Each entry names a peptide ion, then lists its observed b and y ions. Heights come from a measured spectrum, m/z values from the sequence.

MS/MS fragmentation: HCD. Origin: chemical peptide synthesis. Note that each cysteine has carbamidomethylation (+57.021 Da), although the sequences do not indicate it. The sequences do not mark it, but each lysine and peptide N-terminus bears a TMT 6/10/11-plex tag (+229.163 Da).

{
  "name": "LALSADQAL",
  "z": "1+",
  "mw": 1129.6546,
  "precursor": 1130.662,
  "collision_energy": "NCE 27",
  "mz": [331.198, 343.254, 414.291, 527.375, 604.294, 614.407, 685.445, 717.378, 800.472, 928.530, 999.567],
  "intensity": [1, 27, 30, 47, 2, 32, 27, 3, 100, 57, 75],
  "label": ["y3", "b1", "b2", "b3", "y6", "b4", "b5", "y7", "b6", "b7", "b8"]
}

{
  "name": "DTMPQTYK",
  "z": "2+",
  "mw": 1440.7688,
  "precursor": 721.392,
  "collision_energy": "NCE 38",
  "mz": [345.197, 376.276, 433.253, 446.245, 539.339, 549.297, 577.285, 640.387, 674.338, 768.445, 802.397, 865.498, 903.444, 996.539, 1066.508, 1097.586],
  "intensity": [77, 75, 5, 100, 35, 44, 88, 34, 6, 8, 13, 88, 8, 7, 6, 9],
  "label": ["b1", "y1", "y5++", "b2", "y2", "y7++", "b3", "y3", "b4", "y4", "b5", "y5", "b6", "y6", "b7", "y7"]
}

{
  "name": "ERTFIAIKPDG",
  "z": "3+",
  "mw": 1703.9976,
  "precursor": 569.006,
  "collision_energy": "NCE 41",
  "mz": [191.066, 258.161, 288.119, 308.684, 359.213, 382.219, 438.761, 474.279, 515.314, 530.821, 645.377, 673.903, 709.450, 758.461, 763.430, 829.498, 876.514, 942.582, 947.551, 1060.635, 1089.651, 1190.698],
  "intensity": [5, 22, 100, 12, 10, 25, 20, 56, 6, 24, 47, 4, 14, 11, 9, 19, 11, 3, 26, 17, 2, 2],
  "label": ["y2", "b2++", "y3", "b3++", "b1", "b4++", "b5++", "b6++", "b2", "b7++", "y4", "y10++", "b8++", "y5", "b4", "y6", "b5", "y7", "b6", "b7", "y8", "y9"]
}